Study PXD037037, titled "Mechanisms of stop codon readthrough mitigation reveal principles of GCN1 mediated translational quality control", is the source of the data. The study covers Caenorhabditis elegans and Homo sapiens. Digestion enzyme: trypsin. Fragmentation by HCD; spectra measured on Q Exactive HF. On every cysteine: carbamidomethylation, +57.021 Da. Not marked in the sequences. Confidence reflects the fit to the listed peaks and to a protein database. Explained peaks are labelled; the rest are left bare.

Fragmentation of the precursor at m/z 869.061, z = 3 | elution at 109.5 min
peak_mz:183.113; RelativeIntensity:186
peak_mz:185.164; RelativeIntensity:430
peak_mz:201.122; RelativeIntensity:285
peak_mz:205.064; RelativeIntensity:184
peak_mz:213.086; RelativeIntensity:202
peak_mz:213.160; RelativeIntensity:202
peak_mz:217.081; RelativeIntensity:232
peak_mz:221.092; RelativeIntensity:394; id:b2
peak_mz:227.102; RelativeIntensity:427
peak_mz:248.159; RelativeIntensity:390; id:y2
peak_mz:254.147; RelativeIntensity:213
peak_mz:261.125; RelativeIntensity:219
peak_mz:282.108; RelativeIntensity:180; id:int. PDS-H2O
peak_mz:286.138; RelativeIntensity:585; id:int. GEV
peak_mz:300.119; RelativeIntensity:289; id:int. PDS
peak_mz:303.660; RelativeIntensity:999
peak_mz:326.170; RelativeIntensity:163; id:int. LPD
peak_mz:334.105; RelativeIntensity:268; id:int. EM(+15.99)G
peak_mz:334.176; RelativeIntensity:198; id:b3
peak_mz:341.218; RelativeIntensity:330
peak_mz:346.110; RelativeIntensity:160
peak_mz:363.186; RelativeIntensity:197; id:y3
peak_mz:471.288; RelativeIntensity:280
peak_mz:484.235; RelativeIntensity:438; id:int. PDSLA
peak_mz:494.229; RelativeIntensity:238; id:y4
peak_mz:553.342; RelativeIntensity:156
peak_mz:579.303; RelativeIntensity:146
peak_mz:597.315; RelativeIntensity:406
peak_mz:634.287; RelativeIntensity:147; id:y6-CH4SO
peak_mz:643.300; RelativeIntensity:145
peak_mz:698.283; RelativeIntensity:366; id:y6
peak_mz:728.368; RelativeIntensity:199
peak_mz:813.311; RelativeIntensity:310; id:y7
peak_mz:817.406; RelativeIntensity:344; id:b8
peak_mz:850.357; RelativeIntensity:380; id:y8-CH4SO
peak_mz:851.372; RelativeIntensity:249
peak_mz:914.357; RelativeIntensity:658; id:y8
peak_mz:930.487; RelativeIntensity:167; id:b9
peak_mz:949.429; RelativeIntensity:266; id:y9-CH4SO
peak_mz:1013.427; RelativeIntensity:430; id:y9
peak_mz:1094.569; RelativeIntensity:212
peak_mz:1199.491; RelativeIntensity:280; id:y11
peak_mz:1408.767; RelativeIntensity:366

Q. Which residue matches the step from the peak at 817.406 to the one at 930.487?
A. The difference is 113.081, which corresponds to leucine or isoleucine (L/I), residue mass 113.084.

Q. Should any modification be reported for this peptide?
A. Yes, the peptide carries oxidation on M13 and oxidation on M20.

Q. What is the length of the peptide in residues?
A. The peptide has 24 residues.

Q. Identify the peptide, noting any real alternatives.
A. YGLPDSLAILSEM(+15.99)GEVTDGM(+15.99)MDTK
Certainty: very likely
Lower-ranked matches: -

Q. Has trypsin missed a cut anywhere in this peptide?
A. No, none.

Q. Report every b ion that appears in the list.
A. b2, b3, b8 and b9.

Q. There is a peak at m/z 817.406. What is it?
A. The peak at m/z 817.406 is assigned to b8, which represents the first 8 residues (YGLPDSLA), charge 1+.